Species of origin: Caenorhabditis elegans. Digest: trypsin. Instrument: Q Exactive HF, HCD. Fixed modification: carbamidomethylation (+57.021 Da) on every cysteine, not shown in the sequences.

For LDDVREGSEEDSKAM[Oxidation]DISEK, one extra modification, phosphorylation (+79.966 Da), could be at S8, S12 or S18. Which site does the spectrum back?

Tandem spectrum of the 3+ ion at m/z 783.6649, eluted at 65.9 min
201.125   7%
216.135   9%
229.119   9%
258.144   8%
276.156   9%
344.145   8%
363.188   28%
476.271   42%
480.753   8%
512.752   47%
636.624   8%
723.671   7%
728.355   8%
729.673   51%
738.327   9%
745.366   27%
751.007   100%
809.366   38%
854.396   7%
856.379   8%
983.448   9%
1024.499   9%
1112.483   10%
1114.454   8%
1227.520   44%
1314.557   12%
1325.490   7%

Modified at S8: LDDVREGS[Phospho]EEDSKAM[Oxidation]DISEK. Judged by y9++ at 512.752, y9 at 1024.499 and b11 at 1325.490, the fit is to S8 and not to S12. S8, not S18, is consistent with y4 at 476.271, y9++ at 512.752 and y7 at 809.366.

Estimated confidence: near certain, 99%
Peak assignments:
a2: 201.13
internal-SK: 216.14
b2: 229.12
y2-H2O: 258.14
y2: 276.16
b3: 344.15
y3: 363.19
y4: 476.27
y9-CH4SO++: 480.75
y9++: 512.75
b6: 728.36
y6: 738.33
precursor-H3PO4+++: 751.01
y7: 809.37
b8-H3PO4: 854.40
b9-H3PO4: 983.45
y9: 1024.50
b10-H3PO4: 1112.48
b11-H3PO4: 1227.52
b12-H3PO4: 1314.56
b11: 1325.49